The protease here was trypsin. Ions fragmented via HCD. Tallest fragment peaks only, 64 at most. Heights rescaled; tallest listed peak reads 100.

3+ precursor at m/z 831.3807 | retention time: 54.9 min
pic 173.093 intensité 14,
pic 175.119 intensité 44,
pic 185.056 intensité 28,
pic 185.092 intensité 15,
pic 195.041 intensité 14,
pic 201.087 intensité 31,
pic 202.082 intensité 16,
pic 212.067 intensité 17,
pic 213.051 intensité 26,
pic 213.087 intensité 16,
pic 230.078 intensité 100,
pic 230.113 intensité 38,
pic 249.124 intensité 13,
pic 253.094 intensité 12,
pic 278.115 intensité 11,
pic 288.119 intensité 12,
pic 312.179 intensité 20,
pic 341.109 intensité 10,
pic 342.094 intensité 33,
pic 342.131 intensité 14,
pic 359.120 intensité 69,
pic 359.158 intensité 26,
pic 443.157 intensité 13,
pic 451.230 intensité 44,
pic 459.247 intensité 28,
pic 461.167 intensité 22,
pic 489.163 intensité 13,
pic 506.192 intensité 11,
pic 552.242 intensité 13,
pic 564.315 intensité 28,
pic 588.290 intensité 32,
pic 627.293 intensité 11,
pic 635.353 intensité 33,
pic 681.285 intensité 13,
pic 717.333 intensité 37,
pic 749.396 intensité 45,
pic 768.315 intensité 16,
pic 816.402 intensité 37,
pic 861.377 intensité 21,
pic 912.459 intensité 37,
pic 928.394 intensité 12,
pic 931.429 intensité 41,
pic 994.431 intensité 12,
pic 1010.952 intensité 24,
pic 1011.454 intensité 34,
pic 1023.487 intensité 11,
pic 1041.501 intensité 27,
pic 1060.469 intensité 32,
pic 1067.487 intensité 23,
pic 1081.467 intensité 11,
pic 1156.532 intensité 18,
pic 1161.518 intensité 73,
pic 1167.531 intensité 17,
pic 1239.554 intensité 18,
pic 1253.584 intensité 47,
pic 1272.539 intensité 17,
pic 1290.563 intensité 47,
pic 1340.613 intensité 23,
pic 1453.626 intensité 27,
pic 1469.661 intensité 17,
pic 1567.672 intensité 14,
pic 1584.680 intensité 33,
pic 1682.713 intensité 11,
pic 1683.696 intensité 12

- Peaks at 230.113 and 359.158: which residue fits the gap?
  Taking the difference yields 129.045, in agreement with glutamate (E), residue mass 129.043.

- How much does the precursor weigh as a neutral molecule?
  2491.120 Da, i.e. (m/z − 1.00728) × 3.

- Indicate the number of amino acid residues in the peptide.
  22 residues.

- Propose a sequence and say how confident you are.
  SAAELGELHDESPDEYNAIFER
Probability: 99%
Not ruled out: none in contention

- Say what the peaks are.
  1253.58	y10
749.40	y6
175.12	y1
451.23	y3
230.11	b3
912.46	y7
1011.45	y17^2+i
635.35	y5
1584.68	y13
564.32	y4
1041.50	y8
359.16	b4
1010.95	y17^2
1067.49	y18^2
1340.61	y11
861.38	y14^2
1156.53	y9
1239.55	b12
1167.53	y20^2
1469.66	y12
1567.67	y13-17
342.13	PDE internal
627.29	y10^2
1023.49	b10
Looks chimeric with: DNEFMTADNYETEDVEEFHR (3+), giving b2 230.08, y2 312.18, b3 359.12, y3 459.25, b4 506.19, y4 588.29, y5 717.33, y6 816.40, y7 931.43, y8 1060.47, y9 1161.52, y10 1290.56, y11 1453.63